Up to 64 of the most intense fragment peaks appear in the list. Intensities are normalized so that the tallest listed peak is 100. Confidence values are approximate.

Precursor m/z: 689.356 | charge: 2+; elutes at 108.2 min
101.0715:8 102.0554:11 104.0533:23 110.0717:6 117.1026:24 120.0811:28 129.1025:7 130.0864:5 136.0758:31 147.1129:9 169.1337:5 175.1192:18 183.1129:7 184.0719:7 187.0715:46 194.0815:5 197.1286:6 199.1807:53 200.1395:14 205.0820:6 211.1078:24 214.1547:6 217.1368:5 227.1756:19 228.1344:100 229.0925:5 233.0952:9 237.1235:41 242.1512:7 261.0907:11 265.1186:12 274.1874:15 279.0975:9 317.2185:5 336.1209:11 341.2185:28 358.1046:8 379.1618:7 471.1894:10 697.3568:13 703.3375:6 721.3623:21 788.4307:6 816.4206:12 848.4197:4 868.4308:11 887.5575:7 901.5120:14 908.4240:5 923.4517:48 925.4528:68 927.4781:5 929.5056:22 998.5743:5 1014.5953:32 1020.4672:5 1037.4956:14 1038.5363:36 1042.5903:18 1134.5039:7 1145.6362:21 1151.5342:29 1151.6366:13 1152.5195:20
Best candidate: LLNNPELLLMEG with a sodium ion in place of a proton (+21.982 Da) (unlocalised) - 0.90
Fragment matches:
m/z 205.08: y2 +EG
m/z 336.12: y3 +M
m/z 923.45: y8
m/z 1037.50: y9 +N
m/z 1151.53: y10 +N
m/z 227.18: b2 +LL
m/z 341.22: b3 +N
m/z 703.34: b6 +NPE[Cation:Na]
m/z 816.42: b7 +L
m/z 929.51: b8 +L
m/z 1042.59: b9 +L
m/z 187.07: y2-18
m/z 1020.47: y9-17
m/z 1134.50: y10-17
m/z 199.18: a2
m/z 788.43: a7
m/z 901.51: a8
m/z 1014.60: a9
m/z 102.06: imm E
m/z 104.05: imm M

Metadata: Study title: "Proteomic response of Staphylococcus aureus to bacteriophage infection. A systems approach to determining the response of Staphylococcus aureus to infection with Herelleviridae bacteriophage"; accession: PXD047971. The sample was taken from Staphylococcus aureus. Experimental condition: strain: SA191REV (sequence type 239); material: cells; medium: LB. enzyme=trypsin. Instrument used: Q Exactive HF.